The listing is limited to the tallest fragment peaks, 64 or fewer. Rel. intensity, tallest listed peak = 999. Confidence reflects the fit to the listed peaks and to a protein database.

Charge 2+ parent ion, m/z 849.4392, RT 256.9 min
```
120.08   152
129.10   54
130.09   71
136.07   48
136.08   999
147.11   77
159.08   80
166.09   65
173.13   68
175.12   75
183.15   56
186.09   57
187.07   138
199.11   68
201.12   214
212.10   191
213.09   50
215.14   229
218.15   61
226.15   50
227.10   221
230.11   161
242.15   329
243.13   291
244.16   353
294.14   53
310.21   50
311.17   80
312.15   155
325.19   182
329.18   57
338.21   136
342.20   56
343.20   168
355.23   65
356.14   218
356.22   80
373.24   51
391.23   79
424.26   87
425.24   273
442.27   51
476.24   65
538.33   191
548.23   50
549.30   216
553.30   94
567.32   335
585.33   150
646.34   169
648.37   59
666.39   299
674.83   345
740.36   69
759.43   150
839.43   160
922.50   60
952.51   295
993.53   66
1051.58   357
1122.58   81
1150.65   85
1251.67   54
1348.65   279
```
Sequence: ASSSNTVVIVADYFPK
How sure: secure, 99%
Calculated monoisotopic mass: 1696.8672 Da | Mass error: -2.0 ppm | Explained intensity: 34% | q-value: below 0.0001 | Protein: SCP domain-containing protein (TRIADDRAFT_17540, B3SDH8) | Location: 114-129 | Measured neutral mass: 1696.864 Da | Order not fixed by the main ion series: A1-S2, S3-T6, A11-Y13
Marked peaks:
mz,ion
120.08,F immonium
129.10,y1-H2O
130.09,y1-NH3
136.08,Y immonium
147.11,y1
159.08,b2
226.15,y2-H2O
244.16,y2
391.23,y3
548.23,b6
567.32,y10-NH3(2+)
740.36,y6
839.43,y7
952.51,y8
1051.58,y9
1150.65,y10

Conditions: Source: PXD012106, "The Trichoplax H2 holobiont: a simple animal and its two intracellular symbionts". The sample was sourced from Trichoplax sp. H2. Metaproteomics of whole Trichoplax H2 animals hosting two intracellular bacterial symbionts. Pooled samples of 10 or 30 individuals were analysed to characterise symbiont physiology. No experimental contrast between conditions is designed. Experimental condition: material: whole animals. Enzyme used for proteolysis: trypsin. Measured on Q Exactive (HCD).